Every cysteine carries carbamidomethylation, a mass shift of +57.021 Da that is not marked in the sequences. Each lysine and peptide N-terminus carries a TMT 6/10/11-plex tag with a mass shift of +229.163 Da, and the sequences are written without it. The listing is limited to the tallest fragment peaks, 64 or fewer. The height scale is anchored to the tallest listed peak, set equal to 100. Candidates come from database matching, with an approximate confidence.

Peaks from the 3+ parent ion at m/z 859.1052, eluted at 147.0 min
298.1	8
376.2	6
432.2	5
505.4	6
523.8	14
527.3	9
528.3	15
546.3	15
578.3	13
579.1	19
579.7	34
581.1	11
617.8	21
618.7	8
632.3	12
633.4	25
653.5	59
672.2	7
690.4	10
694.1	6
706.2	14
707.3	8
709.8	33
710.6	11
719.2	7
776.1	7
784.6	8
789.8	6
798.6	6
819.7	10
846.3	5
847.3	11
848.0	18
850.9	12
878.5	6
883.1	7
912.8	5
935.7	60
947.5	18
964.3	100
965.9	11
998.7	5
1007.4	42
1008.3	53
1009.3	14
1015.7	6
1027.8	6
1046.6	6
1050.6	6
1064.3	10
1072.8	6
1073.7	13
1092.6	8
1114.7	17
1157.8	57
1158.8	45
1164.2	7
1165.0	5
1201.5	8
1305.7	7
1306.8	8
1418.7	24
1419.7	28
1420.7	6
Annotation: 578.3 y5; 706.2 y6; 819.7 y7; 947.5 y9; 1157.8 y11; 579.7 y11²⁺; 784.6 y15²⁺; 1008.3 b7; 617.8 b9²⁺; 1305.7 b10; 653.5 b10²⁺; 1418.7 b11; 709.8 b11²⁺; 935.7 b16²⁺; 1064.3 b18-H2O²⁺; 1092.6 b19-H2O²⁺; 707.3 y6 isotope; 1009.3 b7 isotope; 1158.8 y11 isotope
ID: MGFEGPCPEAIPLGAIQFGQAR (confidence 90%)
Molecular formula: C112[13C]4H180N29[15N]O32S2 | Theoretical neutral mass: 2574.2926 Da | Precursor mass error: +0.5 ppm | Share of listed intensity explained: 47% | Cleavages seen: 8 of 21 | Residues whose order the peaks leave open: M1-C7, P8-E9, P12-L13, G14-A15, F18-R22

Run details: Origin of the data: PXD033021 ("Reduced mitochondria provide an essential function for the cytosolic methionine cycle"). The sample derives from Paratrimastix pyriformis. The sample: material: cells; tmt channels: differential centrifugation subcellular fractions (LOPIT). Proteolytic enzyme: trypsin. Instrument: Orbitrap Fusion; fragmentation: CID. Low-resolution MS/MS; allow 0.5 m/z on fragment masses.